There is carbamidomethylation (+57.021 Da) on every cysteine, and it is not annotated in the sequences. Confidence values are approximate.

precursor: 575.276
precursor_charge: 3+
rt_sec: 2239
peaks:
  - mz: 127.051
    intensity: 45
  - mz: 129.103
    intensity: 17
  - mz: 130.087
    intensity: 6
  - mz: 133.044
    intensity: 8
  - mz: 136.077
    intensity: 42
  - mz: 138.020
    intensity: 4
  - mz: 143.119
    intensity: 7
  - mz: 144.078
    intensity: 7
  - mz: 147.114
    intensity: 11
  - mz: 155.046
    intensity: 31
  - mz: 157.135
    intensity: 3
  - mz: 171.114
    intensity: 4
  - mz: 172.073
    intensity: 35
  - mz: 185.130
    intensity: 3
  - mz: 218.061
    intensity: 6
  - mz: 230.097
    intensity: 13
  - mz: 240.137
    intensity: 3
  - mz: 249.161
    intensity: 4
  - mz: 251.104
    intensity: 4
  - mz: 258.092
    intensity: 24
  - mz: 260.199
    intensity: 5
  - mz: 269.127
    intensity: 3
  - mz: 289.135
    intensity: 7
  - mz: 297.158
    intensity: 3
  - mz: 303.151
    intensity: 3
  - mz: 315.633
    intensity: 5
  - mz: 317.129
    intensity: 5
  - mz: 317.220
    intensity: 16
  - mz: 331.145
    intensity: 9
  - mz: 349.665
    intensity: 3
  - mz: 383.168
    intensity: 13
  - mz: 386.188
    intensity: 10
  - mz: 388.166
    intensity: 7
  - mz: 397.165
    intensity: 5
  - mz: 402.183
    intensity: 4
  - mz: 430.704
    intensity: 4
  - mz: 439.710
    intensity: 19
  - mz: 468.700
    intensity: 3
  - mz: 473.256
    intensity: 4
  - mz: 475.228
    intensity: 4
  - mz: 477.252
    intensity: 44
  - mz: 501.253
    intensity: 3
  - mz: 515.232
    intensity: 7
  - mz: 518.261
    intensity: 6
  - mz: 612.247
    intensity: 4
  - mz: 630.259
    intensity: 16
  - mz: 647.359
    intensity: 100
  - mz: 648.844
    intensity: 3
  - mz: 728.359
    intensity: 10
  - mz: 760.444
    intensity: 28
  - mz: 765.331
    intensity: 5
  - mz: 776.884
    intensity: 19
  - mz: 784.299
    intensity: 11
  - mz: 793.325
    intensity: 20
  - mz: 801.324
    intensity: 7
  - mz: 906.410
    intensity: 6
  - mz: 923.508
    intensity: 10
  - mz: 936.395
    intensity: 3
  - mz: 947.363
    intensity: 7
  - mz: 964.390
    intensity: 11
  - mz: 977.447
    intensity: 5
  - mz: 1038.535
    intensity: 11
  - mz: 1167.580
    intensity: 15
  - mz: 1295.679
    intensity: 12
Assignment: GNPCKEDYLAVCGLK 99%
Mods: only the fixed ones; Formula: C73H118N20O24S2; Matched intensity: 80%; Bond coverage: 12 of 14; Peptide ends: one end was not made by the enzyme; Stretches of unproven order: G1-N2, A10-V11
Explained peaks: 147.114 = y1 | 260.199 = y2 | 317.220 = y3 | 477.252 = y4 | 647.359 = y6 | 760.444 = y7 | 923.508 = y8 | 1038.535 = y9 | 1167.580 = y10 | 1295.679 = y11 | 728.359 = y12²⁺ | 776.884 = y13²⁺ | 518.261 = y13³⁺ | 172.073 = b2 | 269.127 = b3 | 801.324 = b7 | 964.390 = b8 | 129.103 = y1-H2O | 130.087 = y1-NH3 | 155.046 = b2-NH3 | 784.299 = b7-NH3 | 947.363 = b8-NH3 | 144.078 = a2 | 936.395 = a8 | 143.119 = internal AV-CO | 157.135 = internal LA-CO | 171.114 = internal AV | 185.130 = internal LA | 218.061 = internal CG | 230.097 = internal PC-CO | 258.092 = internal PC | 289.135 = internal CK | 317.129 = internal VCG | 331.145 = internal AVC | 386.188 = internal PCK | 388.166 = internal AVCG | 515.232 = internal PCKE | 630.259 = internal PCKED | 793.325 = internal PCKEDY | 133.044 = C(cam) immonium | 136.077 = Y immonium

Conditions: Protein digestion was performed with trypsin. Instrument: Orbitrap Exploris 480, HCD.